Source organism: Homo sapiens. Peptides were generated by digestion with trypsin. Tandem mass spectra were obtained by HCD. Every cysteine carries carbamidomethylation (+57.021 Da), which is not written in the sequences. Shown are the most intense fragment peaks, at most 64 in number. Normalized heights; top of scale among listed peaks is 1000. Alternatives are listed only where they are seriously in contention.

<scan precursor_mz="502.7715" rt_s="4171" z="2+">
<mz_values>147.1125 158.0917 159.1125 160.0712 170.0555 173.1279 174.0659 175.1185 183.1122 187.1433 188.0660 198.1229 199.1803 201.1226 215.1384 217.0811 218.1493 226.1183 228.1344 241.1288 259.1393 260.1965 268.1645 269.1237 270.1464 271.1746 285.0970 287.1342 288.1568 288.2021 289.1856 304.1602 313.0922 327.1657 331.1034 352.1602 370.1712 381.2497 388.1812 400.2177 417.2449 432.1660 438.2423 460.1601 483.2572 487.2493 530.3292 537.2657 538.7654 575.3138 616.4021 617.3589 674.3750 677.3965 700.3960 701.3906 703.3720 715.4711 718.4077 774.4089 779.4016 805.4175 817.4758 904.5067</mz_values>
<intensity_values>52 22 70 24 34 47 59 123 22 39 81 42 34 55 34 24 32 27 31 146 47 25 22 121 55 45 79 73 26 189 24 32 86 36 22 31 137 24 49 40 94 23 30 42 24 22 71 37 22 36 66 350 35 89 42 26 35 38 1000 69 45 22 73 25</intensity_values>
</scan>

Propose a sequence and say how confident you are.
[+43.0058]-GSVTLSEIR - very high

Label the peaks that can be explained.
718.4077 y6, 617.3589 y5, 288.2021 y2, 370.1712 b4-H2O, 175.1185 y1, 269.1237 b3-H2O, 417.2449 y3, 188.0660 b2, 287.1342 b3, 817.4758 y7, 270.1464 int(SVT-H2O), 201.1226 int(VT), 388.1812 b4, 173.1279 int(VT-CO), 259.1393 a3, 271.1746 y2-NH3, 700.3960 y6-H2O, 400.2177 y3-NH3, 187.1433 int(TL-CO), 215.1384 int(TL), 170.0555 b2-H2O, 288.1568 int(SVT), 904.5067 y8, 160.0712 a2, 483.2572 b5-H2O, 217.0811 int(SE), 158.0917 y1-NH3, 183.1122 int(VT-H2O), 487.2493 y4-NH3

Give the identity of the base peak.
The ion y6 accounts for m/z 718.4077: the last 6 residues (TLSEIR), charge 1+.

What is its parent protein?
Anillin (ANLN, Q9NQW6), residues 802 to 810.